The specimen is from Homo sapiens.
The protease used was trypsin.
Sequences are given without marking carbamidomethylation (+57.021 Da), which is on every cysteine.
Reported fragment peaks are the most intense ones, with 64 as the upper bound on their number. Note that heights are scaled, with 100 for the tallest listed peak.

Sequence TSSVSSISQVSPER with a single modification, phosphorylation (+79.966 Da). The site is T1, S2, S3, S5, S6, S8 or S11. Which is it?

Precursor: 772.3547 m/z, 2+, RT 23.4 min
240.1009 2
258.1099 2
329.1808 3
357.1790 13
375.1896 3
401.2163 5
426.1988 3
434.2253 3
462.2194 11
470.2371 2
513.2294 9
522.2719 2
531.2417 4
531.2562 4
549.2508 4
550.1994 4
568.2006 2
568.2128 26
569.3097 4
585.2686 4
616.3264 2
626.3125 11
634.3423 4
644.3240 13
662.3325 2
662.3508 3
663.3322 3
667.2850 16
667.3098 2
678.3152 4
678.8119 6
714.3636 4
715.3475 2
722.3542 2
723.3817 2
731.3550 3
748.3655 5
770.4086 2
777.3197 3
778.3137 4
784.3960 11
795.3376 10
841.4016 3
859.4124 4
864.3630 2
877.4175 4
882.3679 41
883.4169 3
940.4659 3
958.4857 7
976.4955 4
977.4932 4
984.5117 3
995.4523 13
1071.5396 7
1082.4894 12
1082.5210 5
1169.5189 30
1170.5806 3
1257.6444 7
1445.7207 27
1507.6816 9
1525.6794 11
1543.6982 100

Compatible with y4 at 568.2128, y5 at 667.2850 and y6 at 795.3376: S11. Not compatible: S8. Agreement with y4 at 568.2128, y5 at 667.2850 and y7 at 882.3679 is found for S11 but not for S6. Agreement with y4 at 568.2128, y5 at 667.2850 and y7 at 882.3679 is found for S11 but not for S5. The site is S11: TSSVSSISQVS(ph)PER.

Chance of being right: 0.99
Ion assignments: [(258.1099, "b3-H2O"), (329.1808, "internal-ISQ"), (357.1790, "b4-H2O"), (375.1896, "b4"), (401.2163, "y3"), (434.2253, "a5"), (462.2194, "b5"), (470.2371, "y4-H3PO4"), (531.2417, "b6-H2O"), (549.2508, "b6"), (550.1994, "y4-H2O"), (568.2128, "y4"), (569.3097, "y5-H3PO4"), (585.2686, "y10++"), (634.3423, "a7"), (644.3240, "b7-H2O"), (662.3325, "b7"), (667.2850, "y5"), (678.3152, "y12++"), (678.8119, "y12++ 13C"), (731.3550, "b8-H2O"), (777.3197, "y6-H2O"), (778.3137, "y6-NH3"), (784.3960, "y7-H3PO4"), (795.3376, "y6"), (859.4124, "b9-H2O"), (864.3630, "y7-H2O"), (877.4175, "b9"), (882.3679, "y7"), (958.4857, "b10-H2O"), (976.4955, "b10"), (977.4932, "b10 13C"), (984.5117, "y9-H3PO4"), (995.4523, "y8"), (1071.5396, "y10-H3PO4"), (1082.4894, "y9"), (1169.5189, "y10"), (1257.6444, "y12-H3PO4"), (1543.6982, "prec")]